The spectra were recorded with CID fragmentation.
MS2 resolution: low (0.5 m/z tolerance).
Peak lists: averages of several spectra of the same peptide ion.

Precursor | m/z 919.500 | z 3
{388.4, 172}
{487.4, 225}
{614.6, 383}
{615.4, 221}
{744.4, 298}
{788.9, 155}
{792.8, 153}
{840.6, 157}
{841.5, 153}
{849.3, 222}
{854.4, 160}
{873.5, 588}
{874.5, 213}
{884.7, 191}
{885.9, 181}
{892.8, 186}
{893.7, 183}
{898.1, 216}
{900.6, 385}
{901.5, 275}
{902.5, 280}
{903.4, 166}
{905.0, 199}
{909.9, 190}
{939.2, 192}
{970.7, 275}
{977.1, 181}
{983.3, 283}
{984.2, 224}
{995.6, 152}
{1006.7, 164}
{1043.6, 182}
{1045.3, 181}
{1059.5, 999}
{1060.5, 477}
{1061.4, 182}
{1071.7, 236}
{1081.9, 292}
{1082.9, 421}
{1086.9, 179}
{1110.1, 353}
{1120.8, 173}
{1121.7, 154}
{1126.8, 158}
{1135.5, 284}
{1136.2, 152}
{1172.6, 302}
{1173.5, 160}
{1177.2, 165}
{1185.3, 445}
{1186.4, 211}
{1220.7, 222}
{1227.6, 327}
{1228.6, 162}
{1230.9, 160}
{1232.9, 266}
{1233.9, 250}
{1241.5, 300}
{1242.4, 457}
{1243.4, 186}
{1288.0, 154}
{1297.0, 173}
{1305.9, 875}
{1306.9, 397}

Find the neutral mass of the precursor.
The expression (m/z − 1.00728) × 3 evaluates to 2755.478 Da.

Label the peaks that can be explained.
y4: 487.4
y5 or b5: 615.4
y6: 744.4
b15-H2O++: 840.6
y7: 873.5
y7 M+1: 874.5
a8: 900.6
b9: 1043.6
y8: 1059.5
y8 M+1: 1060.5
y18++ or b18++: 1071.7
b19++: 1135.5
y9: 1172.6
y9 M+1: 1173.5
b20++: 1185.3
b22++: 1305.9

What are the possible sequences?
1. YKPIILTVDQVDQALWEEQVLQK | 0.99